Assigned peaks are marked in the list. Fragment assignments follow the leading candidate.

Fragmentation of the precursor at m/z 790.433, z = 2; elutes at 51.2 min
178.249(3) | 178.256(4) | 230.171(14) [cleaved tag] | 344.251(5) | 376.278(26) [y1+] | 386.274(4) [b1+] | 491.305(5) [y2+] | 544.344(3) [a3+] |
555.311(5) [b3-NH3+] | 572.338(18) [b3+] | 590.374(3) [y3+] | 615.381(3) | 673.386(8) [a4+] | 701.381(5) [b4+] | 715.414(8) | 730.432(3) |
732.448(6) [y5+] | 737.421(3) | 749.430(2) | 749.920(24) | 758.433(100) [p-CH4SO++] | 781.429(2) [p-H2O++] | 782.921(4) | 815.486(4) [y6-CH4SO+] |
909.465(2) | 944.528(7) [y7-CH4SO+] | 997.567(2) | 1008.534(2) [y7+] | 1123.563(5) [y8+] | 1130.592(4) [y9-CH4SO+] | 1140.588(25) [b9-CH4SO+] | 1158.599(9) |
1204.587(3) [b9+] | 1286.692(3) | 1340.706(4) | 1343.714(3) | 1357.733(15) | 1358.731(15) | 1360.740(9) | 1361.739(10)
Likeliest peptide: [TMT6plex]-RADEM[Oxidation]AAVDK[TMT6plex] (99%)
Mods: a TMT 6/10/11-plex tag on the N-terminus, oxidation on M5 and a TMT 6/10/11-plex tag on K10 | Chemical formula: C60[13C]8H116N16[15N]2O22S | Backbone bonds with an ion: 8 of 9 | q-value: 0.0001 | From protein: 4-hydroxy-3-methylbut-2-enyl diphosphate reductase (ispH, B8G2Q3) | Species: Desulfitobacterium hafniense | Neutral mass: 1578.851 Da | Order not shown by the fragments: none

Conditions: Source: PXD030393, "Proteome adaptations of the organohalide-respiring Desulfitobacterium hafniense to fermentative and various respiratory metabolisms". The sample derives from Desulfitobacterium hafniense DCB-2. Recorded for this sample: strain: DCB-2; material: cells; extract: OFF-Gel peptide fraction; fraction: 01. Digestion of the proteins employed trypsin. Instrument used: Orbitrap Fusion Lumos. Fragmentation used: HCD.